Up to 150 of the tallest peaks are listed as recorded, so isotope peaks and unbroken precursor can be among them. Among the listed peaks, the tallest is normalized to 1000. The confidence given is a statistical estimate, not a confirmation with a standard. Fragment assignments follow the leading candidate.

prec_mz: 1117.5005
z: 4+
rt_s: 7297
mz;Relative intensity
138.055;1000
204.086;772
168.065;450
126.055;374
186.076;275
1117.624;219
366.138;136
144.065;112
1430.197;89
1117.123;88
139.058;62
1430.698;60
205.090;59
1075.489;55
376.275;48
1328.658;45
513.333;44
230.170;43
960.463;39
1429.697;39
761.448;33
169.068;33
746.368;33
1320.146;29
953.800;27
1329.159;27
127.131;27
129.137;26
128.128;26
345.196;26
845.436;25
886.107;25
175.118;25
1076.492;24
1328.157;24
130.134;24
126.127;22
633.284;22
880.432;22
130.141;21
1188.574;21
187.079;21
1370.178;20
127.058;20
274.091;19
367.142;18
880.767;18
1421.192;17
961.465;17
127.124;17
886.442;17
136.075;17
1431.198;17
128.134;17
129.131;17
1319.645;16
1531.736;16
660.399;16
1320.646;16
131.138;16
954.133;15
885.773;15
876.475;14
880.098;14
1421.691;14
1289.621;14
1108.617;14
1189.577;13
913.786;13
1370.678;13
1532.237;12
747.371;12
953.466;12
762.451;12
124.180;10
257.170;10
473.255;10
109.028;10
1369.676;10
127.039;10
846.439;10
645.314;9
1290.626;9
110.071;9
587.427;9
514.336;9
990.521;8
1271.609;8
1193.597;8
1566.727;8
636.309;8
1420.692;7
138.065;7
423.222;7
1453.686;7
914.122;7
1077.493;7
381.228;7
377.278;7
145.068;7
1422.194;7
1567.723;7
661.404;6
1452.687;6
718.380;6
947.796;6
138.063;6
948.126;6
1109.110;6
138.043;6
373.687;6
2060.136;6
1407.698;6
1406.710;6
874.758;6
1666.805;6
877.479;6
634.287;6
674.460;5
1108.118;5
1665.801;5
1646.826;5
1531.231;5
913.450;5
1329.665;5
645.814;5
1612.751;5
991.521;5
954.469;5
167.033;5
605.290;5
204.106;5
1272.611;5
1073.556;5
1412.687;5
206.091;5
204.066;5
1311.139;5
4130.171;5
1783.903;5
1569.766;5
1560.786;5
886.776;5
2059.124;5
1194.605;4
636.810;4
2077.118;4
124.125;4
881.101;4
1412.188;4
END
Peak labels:
- y1 +K[TMT6plex], 376.275
- y2 +H, 513.333
- y2(2+), 257.170
- y3 +F, 660.399
- y4 +T, 761.448
- y5 +D, 876.475
- b1 +[TMT6plex]-D, 345.196
- b2 +Q, 473.255
- b3 +C[Carbamidomethyl], 633.284
- b4 +I, 746.368
- b5 +V, 845.436
- b6 +D, 960.463
- b7 +D, 1075.489
- b8 +I, 1188.574
- b9 +T, 1289.621
- HexNAc fragment, 138.055
- HexNAc fragment, 144.065
- HexNAc-2H2O, 168.065
- HexNAc-H2O, 186.076
- HexNAc, 204.086
- HexHexNAc, 366.138
- Y0(3+), 885.773
- Y1(3+), 953.466
- Y0(2+), 1328.157
- Y1(2+), 1429.697
- imm(Y), 136.075
- cleaved tag, 230.170
- tag reporter, 126.127
- tag reporter, 127.124
- tag reporter, 127.131
- tag reporter, 128.128
- tag reporter, 128.134
- tag reporter, 129.131
- tag reporter, 129.137
- tag reporter, 130.134
- tag reporter, 130.141
- tag reporter, 131.138
- HexNAc fragment+i, 139.058
- HexNAc fragment+i, 145.068
- HexNAc-2H2O+i, 169.068
- HexNAc-H2O+i, 187.079
- HexNAc+i, 205.090
- HexNAc+2i, 206.091
- HexHexNAc+i, 367.142
- y1+i, 377.278
- y2+i, 514.336
- b3+i, 634.287
- y3+i, 661.404
- b4+i, 747.371
- y4+i, 762.451
- b5+i, 846.439
- y5+i, 877.479
- Y0(3+)+i, 886.107
- Y0(3+)+2i, 886.442
- Y0(3+)+3i, 886.776
- Y1(3+)+i, 953.800
- Y1(3+)+2i, 954.133
- Y1(3+)+3i, 954.469
- b6+i, 961.465
- b7+i, 1076.492
- b7+2i, 1077.493
- b8+i, 1189.577
- b9+i, 1290.626
- Y0(2+)+i, 1328.658
- Y0(2+)+2i, 1329.159
- Y0(2+)+3i, 1329.665
- Y1(2+)+i, 1430.197
- Y1(2+)+2i, 1430.698
- Y1(2+)+3i, 1431.198
Best hit: [TMT6plex]-DQC[Carbamidomethyl]IVDDITYNVNDTFHK[TMT6plex] plus an N-glycan near 1810 Da; its composition is open, taking the precursor as the M+2 isotope peak (prob. 90%)

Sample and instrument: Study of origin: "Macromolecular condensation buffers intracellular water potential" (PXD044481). The biological material was derived from Mus musculus. Recorded for this sample: material: primary lung fibroblasts; tmt channels: control, hypoosmotic, hyperosmotic, low temperature, high temperature (duplicates) mixed in one run. Proteins were cut into peptides with trypsin. Data were collected with HCD fragmentation on Q Exactive.